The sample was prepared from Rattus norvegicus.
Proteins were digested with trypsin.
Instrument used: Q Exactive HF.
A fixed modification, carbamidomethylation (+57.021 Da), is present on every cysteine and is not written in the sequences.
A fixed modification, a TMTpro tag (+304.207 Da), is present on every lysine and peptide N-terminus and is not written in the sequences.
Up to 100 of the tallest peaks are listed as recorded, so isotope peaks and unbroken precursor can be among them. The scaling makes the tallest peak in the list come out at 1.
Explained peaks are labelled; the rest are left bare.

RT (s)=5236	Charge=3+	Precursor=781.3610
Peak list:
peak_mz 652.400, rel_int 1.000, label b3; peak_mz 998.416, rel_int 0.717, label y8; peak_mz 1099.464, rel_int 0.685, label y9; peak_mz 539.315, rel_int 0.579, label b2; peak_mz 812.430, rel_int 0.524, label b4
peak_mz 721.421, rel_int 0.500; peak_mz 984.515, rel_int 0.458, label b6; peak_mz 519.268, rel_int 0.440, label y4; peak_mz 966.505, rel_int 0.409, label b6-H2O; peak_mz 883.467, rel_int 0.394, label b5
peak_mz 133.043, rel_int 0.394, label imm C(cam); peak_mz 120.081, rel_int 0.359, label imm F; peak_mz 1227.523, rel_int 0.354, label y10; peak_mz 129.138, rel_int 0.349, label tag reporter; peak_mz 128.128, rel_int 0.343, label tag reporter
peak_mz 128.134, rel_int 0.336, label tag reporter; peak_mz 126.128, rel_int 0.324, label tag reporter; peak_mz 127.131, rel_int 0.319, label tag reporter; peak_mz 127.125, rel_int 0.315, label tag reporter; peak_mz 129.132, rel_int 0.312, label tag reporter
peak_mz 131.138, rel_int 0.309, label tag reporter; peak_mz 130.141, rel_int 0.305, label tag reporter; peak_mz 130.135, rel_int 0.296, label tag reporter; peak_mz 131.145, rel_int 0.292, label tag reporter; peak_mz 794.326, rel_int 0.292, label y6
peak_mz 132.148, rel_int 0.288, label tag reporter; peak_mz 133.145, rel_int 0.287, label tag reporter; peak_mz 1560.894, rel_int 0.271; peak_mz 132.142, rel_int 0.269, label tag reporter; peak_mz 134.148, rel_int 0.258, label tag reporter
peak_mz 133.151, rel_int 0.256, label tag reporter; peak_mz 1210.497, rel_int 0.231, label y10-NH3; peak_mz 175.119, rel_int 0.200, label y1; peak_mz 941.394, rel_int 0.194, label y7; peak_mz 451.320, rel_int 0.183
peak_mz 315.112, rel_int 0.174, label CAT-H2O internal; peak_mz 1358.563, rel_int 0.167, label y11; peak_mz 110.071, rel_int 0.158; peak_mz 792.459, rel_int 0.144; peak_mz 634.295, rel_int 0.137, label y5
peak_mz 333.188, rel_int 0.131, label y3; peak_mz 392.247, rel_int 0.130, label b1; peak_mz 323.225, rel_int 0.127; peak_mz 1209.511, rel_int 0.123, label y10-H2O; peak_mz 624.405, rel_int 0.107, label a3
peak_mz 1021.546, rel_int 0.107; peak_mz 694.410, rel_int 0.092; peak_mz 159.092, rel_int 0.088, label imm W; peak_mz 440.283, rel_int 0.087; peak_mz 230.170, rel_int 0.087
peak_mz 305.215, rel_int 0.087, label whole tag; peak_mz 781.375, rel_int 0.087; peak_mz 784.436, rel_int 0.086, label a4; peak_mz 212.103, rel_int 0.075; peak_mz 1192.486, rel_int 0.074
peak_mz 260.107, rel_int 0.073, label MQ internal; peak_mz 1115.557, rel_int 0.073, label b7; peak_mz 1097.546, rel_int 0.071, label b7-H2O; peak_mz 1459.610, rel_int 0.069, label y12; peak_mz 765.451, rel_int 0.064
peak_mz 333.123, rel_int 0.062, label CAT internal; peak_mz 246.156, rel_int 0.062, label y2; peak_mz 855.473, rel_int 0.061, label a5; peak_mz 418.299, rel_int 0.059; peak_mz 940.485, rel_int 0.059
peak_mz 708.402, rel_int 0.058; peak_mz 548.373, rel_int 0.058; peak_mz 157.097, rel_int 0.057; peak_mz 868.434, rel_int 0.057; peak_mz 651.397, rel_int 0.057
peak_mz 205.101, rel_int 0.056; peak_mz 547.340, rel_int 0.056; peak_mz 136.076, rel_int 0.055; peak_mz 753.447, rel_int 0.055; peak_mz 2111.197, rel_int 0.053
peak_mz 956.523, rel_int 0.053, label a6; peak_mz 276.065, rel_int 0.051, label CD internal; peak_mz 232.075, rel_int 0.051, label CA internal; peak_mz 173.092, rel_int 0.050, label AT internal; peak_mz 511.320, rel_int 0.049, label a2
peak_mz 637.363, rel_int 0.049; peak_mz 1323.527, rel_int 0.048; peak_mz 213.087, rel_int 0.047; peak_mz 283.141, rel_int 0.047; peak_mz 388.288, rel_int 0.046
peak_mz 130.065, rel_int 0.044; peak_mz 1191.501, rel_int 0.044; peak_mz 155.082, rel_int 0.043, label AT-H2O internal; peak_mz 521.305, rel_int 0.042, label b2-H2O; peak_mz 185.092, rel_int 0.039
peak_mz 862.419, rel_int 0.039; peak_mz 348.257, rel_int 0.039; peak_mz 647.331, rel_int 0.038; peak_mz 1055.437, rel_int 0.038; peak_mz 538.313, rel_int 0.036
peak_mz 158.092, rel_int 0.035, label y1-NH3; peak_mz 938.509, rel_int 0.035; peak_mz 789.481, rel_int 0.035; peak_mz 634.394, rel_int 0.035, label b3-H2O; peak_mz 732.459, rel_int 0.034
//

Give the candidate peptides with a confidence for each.
SFICATMQTGFCDWSAR - confident

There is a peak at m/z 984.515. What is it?
The ion b6 accounts for m/z 984.515: the first 6 residues (SFICAT), charge 1+.

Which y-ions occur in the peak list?
y1, y2, y3, y4, y5, y6, y7, y8, y9, y10, y11 and y12.

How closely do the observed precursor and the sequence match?
The theoretical value, m/z 781.3611, yields a relative error of -0.1 ppm.

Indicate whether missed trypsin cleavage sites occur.
It has none.